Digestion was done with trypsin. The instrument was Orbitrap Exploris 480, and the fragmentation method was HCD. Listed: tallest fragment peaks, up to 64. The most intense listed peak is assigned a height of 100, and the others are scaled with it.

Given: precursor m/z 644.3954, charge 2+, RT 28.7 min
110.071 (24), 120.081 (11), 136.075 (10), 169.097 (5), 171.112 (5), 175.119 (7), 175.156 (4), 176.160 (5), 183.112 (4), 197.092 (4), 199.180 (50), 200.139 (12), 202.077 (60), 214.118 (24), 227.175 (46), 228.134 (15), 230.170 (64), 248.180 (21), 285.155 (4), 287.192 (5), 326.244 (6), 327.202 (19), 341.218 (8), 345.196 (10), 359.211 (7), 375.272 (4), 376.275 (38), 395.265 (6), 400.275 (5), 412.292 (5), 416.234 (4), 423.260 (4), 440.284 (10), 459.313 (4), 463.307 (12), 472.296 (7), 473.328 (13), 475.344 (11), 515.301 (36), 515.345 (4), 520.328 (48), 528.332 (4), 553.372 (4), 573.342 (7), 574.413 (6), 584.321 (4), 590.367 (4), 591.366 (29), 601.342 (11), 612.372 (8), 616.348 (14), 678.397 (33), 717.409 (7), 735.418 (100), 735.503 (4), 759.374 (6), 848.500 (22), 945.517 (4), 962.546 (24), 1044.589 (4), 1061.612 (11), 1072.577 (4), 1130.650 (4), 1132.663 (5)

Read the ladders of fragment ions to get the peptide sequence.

The precursor has m/z 644.3954 and charge 2+, which gives a neutral mass of 1286.776 Da.

Start at 19.018 (water plus a proton) and follow the y series from the C-terminus:
y1 376.275: +357.257 = K(+229.16)
y2 463.307: +87.032 = S
y3 520.328: +57.021 = G
y4 591.366: +71.038 = A
y5 678.397: +87.031 = S
y6 735.418: +57.021 = G
y7 848.500: +113.082 = L/I
y8 962.546: +114.046 = N
y9 1061.612: +99.066 = V
What is left from the last y ion to MH+: 226.17 = maybe L/I + L/I

Stepping through the b ions from the N-terminus, beginning from a proton (1.007):
b2 227.175: +226.168 = maybe L/I + L/I
b3 326.244: +99.069 = V
b4 440.284: +114.040 = N
b5 553.372: +113.088 = L/I

Combined: (226.168 Da)VNLGSAGSK[TMT6plex]. These steps give only the mass of each gap. Mass does not tell L from I, so L stands for either.

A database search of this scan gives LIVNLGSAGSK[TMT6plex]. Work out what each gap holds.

Gap 226.168 -> LI (226.168)
Calculated mass 1286.776 Da; observed 1286.776 Da.

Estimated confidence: confident
Assignments:
171.11 internal LG
199.18 a2
200.14 internal NL-CO
214.12 internal VN
227.18 b2
228.13 internal NL
230.17 intact tag
285.16 internal NLG
326.24 b3
327.20 internal IVN
359.21 y6-H2O^2+
376.28 y1
412.29 a4
423.26 b4-NH3
440.28 b4
463.31 y2
520.33 y3
553.37 b5
591.37 y4
678.40 y5
717.41 y6-H2O
735.42 y6
848.50 y7
945.52 y8-NH3
962.55 y8
1044.59 y9-NH3
1061.61 y9